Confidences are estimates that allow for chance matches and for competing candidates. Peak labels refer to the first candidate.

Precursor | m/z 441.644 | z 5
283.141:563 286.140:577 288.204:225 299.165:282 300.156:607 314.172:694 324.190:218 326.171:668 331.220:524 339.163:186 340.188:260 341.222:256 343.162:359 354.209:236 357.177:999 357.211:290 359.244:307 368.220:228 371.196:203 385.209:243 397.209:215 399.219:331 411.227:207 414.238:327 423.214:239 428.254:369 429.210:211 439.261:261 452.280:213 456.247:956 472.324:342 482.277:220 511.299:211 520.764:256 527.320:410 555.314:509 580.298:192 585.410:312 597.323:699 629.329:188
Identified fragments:
  357.18 int(DALG)
  597.32 y4+
  314.17 b3+
  326.17 int(PID)
  300.16 int(DAL)
  286.14 int(VDA)
  331.22 y2+
  555.31 b6+
  527.32 a6+
  414.24 int(IDGK)
  357.21 a4+
  299.17 y4++
  520.76 y9++
  385.21 b4+
  580.30 y4-NH3+
First choice: VVDALGVPIDGKGALSDHERR (good)
Formula: C94H158N30O31
Share of listed intensity explained: 50%
Bond coverage: 6 of 20
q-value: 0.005
Observed mass: 2203.184 Da
Stretches of unproven order: V1-D3, L5-G6, V7-K12, G13-D17, H18-E19

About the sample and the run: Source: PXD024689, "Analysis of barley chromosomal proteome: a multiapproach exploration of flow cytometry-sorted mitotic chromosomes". Derived from Hordeum vulgare. The study characterises the proteome of barley mitotic metaphase chromosomes purified by flow cytometric sorting, testing several nuclease-assisted protein extraction and peptide fractionation protocols. Enrichment of chromosomal proteins was assessed against the original root-tip homogenate and the chromosome-depleted fraction. Digestion: trypsin. The measurements were made on maXis.